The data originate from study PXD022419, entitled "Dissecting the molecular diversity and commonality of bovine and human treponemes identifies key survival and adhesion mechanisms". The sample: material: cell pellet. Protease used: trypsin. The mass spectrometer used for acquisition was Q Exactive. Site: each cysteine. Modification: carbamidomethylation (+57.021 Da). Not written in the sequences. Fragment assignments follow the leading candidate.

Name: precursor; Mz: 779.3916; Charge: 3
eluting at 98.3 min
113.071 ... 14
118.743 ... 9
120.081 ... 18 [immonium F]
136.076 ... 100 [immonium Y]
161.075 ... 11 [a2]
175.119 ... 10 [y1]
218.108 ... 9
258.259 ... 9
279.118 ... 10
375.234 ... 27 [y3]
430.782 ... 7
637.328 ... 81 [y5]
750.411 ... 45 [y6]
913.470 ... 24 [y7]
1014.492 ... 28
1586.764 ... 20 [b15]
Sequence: GMLGYITTGEADLTYLFDSIR (probable, 90%)
Modifications: none | Chemical formula: C105H162N24O34S | Precursor mass error: +5.3 ppm | Explained intensity: 80% | Bonds covered: 5 of 20 | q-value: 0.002 | Source protein: Uncharacterized protein (HMPREF9195_00511, A0AA87TFP7) | Location: 59-79 | Precursor neutral mass: 2335.153 Da | Residues whose order the peaks leave open: G1-T14, F17-D18, S19-I20